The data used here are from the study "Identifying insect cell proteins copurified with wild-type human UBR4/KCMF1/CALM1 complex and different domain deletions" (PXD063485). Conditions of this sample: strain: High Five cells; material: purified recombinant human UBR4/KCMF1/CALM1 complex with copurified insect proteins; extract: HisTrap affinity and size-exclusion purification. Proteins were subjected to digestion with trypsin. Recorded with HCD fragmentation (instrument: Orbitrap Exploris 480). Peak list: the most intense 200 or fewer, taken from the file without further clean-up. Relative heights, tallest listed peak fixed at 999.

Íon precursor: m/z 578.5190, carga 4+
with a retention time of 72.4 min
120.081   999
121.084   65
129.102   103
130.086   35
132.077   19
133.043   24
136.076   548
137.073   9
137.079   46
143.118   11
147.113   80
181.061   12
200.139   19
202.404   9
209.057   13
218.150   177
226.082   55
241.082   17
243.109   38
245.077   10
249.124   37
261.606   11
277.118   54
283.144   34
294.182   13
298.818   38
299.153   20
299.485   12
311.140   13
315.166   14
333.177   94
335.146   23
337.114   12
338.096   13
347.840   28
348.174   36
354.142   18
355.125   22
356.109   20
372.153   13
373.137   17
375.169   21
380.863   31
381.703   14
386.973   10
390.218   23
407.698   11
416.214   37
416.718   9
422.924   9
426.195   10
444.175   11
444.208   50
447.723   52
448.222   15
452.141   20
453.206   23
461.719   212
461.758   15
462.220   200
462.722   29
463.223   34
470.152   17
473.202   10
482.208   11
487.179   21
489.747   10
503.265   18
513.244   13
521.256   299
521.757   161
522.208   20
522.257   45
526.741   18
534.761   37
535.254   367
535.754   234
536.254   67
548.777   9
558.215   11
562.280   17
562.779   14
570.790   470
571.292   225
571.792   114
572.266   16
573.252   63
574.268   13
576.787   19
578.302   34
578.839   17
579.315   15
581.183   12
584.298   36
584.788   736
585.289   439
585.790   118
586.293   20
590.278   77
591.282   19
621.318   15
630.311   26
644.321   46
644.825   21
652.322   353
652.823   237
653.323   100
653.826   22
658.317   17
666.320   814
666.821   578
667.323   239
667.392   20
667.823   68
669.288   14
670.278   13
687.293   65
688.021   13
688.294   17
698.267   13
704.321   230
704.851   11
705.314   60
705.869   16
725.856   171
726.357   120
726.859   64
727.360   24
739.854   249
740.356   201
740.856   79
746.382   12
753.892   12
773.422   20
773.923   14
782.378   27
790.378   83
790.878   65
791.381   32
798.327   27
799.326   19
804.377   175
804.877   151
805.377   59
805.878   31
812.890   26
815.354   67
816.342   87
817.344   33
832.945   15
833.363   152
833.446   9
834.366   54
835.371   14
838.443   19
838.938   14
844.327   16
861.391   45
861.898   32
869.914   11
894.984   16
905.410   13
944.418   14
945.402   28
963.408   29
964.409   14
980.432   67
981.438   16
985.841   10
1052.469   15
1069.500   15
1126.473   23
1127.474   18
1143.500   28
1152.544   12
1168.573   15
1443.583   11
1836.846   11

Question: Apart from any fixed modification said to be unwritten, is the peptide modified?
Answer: Yes, the peptide has carbamidomethylation on C8.

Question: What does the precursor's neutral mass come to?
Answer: Neutral mass: 2310.047 Da; formula: (m/z − 1.00728) × 4.

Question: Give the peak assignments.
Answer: [(120.081, "F immonium"), (121.084, "F immonium iso1"), (129.102, "y1-H2O"), (130.086, "y1-NH3"), (133.043, "C(cam) immonium"), (136.076, "Y immonium"), (137.079, "Y immonium iso1"), (147.113, "y1"), (200.139, "y2-H2O"), (218.150, "y2"), (243.109, "int. NQ"), (245.077, "int. ED"), (249.124, "int. FE-CO"), (277.118, "int. FE"), (283.144, "int. YF-CO"), (311.140, "int. YF"), (315.166, "y3-H2O"), (333.177, "y3"), (354.142, "int. ENQ-H2O"), (355.125, "int. QED-H2O"), (372.153, "int. ENQ"), (373.137, "int. QED"), (381.703, "b7++"), (444.175, "int. QEDA"), (444.208, "y4-H2O"), (453.206, "b8-NH3++"), (461.719, "b8++"), (462.220, "b8++ iso1"), (462.722, "b8++ iso2"), (463.223, "b8++ iso3"), (482.208, "y8-NH3++"), (487.179, "int. NQED"), (526.741, "b9-NH3++"), (535.254, "b9++"), (535.754, "b9++ iso1"), (536.254, "b9++ iso2"), (572.266, "y5-H2O"), (573.252, "y5-NH3"), (574.268, "precursor-NH3++++"), (584.788, "b10++"), (585.289, "b10++ iso1"), (585.790, "b10++ iso2"), (586.293, "b10++ iso3"), (590.278, "y5"), (591.282, "y5 iso1"), (666.320, "b11++"), (666.821, "b11++ iso1"), (667.323, "b11++ iso2"), (667.823, "b11++ iso3"), (687.293, "y6-NH3"), (688.294, "y6-NH3 iso1"), (704.321, "y6"), (739.854, "b12++"), (740.356, "b12++ iso1"), (740.856, "b12++ iso2"), (804.377, "b13++"), (804.877, "b13++ iso1"), (805.377, "b13++ iso2"), (805.878, "b13++ iso3"), (815.354, "y7-H2O"), (816.342, "y7-NH3"), (817.344, "y7-NH3 iso1"), (833.363, "y7"), (834.366, "y7 iso1"), (835.371, "y7 iso2"), (861.391, "b14++"), (861.898, "b14++ iso1"), (905.410, "b8-NH3"), (963.408, "y8-NH3"), (964.409, "y8-NH3 iso1"), (980.432, "y8"), (981.438, "y8 iso1"), (1052.469, "b9-NH3"), (1069.500, "b9"), (1126.473, "y9-NH3"), (1127.474, "y9-NH3 iso1"), (1143.500, "y9"), (1168.573, "b10")]

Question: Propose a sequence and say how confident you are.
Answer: TGRSRGFC[Carbamidomethyl]FVYFENQEDAK (very high)

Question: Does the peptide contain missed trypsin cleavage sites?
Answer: Cleavage did not occur after R3 and R5; the total is 2.

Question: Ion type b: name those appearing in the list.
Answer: b7, b8, b9, b10, b11, b12, b13 and b14.

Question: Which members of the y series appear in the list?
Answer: y1, y2, y3, y5, y6, y7, y8 and y9.

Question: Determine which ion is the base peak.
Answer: m/z: 120.081 | Ion: F immonium | Description: the immonium ion of phenylalanine